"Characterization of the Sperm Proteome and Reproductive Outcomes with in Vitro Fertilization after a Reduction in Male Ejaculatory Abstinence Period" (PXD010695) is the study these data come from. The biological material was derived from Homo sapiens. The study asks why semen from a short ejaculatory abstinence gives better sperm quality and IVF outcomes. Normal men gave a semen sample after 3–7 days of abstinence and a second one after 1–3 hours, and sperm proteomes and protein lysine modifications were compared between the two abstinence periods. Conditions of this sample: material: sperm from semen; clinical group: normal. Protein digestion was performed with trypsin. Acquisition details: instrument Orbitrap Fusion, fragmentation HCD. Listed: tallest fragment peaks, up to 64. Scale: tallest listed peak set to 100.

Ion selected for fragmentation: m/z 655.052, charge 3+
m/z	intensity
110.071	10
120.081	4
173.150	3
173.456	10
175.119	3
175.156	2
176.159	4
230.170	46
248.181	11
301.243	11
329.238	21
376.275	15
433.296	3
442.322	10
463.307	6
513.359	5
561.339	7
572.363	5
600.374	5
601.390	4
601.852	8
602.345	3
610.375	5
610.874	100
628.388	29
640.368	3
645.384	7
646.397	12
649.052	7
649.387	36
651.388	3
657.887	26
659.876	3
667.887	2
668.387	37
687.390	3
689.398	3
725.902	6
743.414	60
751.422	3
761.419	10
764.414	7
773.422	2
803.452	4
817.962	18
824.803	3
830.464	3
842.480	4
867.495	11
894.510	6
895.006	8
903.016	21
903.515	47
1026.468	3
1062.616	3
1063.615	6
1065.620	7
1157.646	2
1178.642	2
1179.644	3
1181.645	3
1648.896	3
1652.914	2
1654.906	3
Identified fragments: y1 +K[TMT6plex] 376.275, y2 +S 463.307, y3 +W 649.387, y4 +D 764.414, y5^2+ +K[TMT6plex] 561.339, y6^2+ +V 610.874, y7^2+ +N[Deamidated] 668.387, y8^2+ +D 725.902, y9^2+ +A 761.419, y10^2+ +I 817.962, b1 +[TMT6plex]-V 329.238, b2 +I 442.322, b3 +A 513.359, b4 +D 628.388, b5 +N[Deamidated] 743.414, b6 +V 842.480, b7^2+ +K[TMT6plex] 600.374, b8^2+ +D 657.887, y7-17^2+ 659.876, b4-18 610.375, a1 301.243, precursor-18^3+ 649.052, N[Deamidated]VK[TMT6plex] internal 572.363, DN[Deamidated]VK[TMT6plex] internal 687.390, tag ion 230.170
Peptide matches:
- [TMT6plex]-VIADN[Deamidated]VK[TMT6plex]DWSK[TMT6plex] | firm
Chemical formula: C81[13C]12H150N17[15N]3O25 | Theoretical neutral mass: 1962.1395 Da | Matched intensity: 67% | Bond coverage: 10 of 10 | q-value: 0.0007 | Protein's organism: Homo sapiens | Residues the ladder does not order: none